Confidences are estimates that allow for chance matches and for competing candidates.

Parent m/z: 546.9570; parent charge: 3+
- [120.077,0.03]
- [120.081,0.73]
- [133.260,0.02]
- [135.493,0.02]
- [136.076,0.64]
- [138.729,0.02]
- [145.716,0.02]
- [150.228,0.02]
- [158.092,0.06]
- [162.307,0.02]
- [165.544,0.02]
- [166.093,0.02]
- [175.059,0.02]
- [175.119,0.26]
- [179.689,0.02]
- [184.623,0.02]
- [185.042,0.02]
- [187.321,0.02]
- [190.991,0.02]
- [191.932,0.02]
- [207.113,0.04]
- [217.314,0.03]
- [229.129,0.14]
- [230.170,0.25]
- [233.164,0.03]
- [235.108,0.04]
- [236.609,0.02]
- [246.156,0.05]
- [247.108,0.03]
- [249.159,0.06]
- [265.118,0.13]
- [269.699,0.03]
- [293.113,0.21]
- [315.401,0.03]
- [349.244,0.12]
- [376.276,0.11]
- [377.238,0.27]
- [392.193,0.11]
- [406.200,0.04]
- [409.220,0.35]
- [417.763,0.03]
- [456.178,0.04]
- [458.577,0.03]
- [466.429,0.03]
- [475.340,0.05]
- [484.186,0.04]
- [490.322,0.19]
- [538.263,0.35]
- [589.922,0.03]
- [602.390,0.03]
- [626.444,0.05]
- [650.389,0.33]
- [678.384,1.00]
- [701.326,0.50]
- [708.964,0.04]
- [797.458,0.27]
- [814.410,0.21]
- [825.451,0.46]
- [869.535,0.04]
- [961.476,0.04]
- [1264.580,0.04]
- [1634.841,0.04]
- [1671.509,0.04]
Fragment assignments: Imm-F (120.081); Imm-Y (136.076); y1-NH3 (158.092); y1 (175.119); int YA-CO (207.113); y2-NH3 (229.129); tag ion (230.170); int YA (235.108); y2 (246.156); int YE-CO (265.118); int YE (293.113); a1 (349.244); b1 (377.238); y3-NH3 (392.193); int LYE (406.200); y3 (409.220); int YEY (456.178); b2 (490.322); y4 (538.263); a4 (650.389); b4 (678.384); y5 (701.326); a5 (797.458); y6 (814.410); b5 (825.451); y7 (961.476)
Likeliest peptide: [+229.1629]-FLGMFLYEYAR
Match probability: 0.99
Not ruled out: -
Mods: a TMT 6/10/11-plex tag on the N-terminus | Chemical formula: C77[13C]4H116N15[15N]O18S | Error: +0.8 ppm | Cleavages seen: 9 of 10 | Source protein: Albumin (ALB, P02768) | Neutral mass: 1637.849 Da | Order not shown by the fragments: G3-M4

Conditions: This sample is of Homo sapiens origin. The sample: material: lung tissue; clinical group: never-smoker lung adenocarcinoma without EGFR or ALK alteration; extract: tryptic peptides, high-pH reversed-phase fraction, global proteome; fraction: 9. Protein digestion was performed with trypsin. The instrument in this experiment was Q Exactive; ions were fragmented by HCD.